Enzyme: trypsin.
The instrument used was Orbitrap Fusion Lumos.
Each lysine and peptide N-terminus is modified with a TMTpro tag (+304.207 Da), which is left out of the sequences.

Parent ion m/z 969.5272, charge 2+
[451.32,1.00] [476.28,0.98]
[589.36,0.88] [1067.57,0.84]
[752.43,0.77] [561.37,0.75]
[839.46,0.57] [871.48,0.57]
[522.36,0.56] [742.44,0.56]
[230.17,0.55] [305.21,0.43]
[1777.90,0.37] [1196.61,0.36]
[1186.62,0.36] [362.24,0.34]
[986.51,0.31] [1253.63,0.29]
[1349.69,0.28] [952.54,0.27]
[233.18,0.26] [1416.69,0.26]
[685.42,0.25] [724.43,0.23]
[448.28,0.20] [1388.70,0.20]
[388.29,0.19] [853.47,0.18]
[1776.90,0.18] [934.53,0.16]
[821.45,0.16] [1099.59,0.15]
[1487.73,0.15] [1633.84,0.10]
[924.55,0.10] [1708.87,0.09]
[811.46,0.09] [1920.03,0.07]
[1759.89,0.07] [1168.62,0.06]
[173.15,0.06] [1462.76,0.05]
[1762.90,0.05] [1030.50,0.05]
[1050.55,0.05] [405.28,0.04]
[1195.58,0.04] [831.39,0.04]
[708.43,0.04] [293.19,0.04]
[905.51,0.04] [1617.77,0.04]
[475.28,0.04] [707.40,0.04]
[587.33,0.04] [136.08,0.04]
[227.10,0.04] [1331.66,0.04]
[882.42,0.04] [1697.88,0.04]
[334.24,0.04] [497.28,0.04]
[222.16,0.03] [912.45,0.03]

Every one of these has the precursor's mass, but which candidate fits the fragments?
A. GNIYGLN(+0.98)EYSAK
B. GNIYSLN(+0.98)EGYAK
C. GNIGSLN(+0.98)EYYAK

Chosen: B (GNIYSLN(+0.98)EGYAK).

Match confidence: 99%
Explained peaks: 136.08 (Imm-Y), 305.21 (whole tag), 334.24 (a_1), 362.24 (b_1), 448.28 (a_2), 451.32 (y_1), 476.28 (b_2), 522.36 (y_2), 561.37 (a_3), 589.36 (b_3), 685.42 (y_3), 724.43 (y_4-H2O), 742.44 (y_4), 752.43 (b_4), 811.46 (a_5), 821.45 (b_5-H2O), 839.46 (b_5), 853.47 (y_5-H2O), 871.48 (y_5), 924.55 (a_6), 934.53 (b_6-H2O), 952.54 (b_6), 986.51 (y_6), 1050.55 (b_7-NH3), 1067.57 (b_7), 1099.59 (y_7), 1168.62 (y_8-H2O), 1186.62 (y_8), 1196.61 (b_8), 1253.63 (b_9), 1349.69 (y_9), 1388.70 (a_10), 1416.69 (b_10), 1462.76 (y_10), 1487.73 (b_11)